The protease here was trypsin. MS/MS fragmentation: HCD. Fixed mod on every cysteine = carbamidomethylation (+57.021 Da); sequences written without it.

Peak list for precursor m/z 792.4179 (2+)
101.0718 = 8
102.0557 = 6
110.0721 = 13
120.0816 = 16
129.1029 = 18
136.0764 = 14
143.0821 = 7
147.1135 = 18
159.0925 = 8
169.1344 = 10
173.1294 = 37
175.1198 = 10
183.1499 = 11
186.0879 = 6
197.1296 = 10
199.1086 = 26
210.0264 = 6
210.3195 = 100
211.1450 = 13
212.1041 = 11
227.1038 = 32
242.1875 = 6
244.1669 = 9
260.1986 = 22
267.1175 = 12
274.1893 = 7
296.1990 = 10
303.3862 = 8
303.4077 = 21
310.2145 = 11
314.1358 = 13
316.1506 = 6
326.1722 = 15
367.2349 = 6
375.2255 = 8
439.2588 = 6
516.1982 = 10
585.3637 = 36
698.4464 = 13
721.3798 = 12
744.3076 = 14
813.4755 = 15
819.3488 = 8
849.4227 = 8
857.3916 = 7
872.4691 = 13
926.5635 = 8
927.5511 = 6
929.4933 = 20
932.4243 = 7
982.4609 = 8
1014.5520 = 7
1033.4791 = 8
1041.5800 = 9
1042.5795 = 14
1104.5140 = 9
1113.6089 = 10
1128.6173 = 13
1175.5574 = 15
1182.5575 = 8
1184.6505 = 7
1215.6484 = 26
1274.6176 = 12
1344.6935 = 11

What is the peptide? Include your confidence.
AAPESSDLDLPIDIK (99%)

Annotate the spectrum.
585.36 y5
1215.65 y11
260.20 y2
129.10 y1-H2O
147.11 y1
813.48 y7
326.17 internal DLP
698.45 y6
1128.62 y10
314.14 internal PES
721.38 y13++
1344.69 y12
516.20 internal PESSD
1041.58 y9
926.56 y8
375.23 y3
143.08 b2
242.19 y2-H2O
316.15 internal SDL
439.26 internal LDLP
102.06 imm. E

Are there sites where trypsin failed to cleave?
Zero.